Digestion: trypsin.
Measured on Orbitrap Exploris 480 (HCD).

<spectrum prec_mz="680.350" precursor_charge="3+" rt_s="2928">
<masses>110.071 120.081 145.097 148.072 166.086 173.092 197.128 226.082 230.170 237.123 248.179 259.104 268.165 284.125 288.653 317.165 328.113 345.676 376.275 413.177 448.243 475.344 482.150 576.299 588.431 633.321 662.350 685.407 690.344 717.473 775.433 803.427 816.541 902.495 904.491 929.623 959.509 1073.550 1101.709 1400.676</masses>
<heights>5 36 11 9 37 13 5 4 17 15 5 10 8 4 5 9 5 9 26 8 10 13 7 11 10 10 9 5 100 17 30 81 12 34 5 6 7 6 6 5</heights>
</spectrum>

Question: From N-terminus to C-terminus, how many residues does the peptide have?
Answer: It contains 18 residues.

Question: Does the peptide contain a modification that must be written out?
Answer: Yes, namely a TMT 6/10/11-plex tag on the N-terminus.

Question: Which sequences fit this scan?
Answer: [TMT6plex]-SMQGGLVGNDETVALTAF
Match probability: 0.99

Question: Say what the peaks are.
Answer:
166.09: y1 +F
237.12: y2 +A
448.24: b2 +[TMT6plex]-SM
576.30: b3 +Q
633.32: b4 +G
690.34: b5 +G
803.43: b6 +L
902.50: b7 +V
959.51: b8 +G
1073.55: b9 +N
1400.68: b12-H2O
662.35: a5
775.43: a6
145.10: int. TA-CO
173.09: int. TA
120.08: immonium F
230.17: tag ion

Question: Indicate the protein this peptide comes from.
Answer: Complement C4-A (C4A, P0C0L4), residues 1127 to 1144; number of other genes with the same peptide: 1.

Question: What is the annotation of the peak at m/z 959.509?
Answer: Ion b8 is the peak at m/z 959.509: the first 8 residues (SMQGGLVG), charge 1+.

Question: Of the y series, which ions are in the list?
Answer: y1 and y2.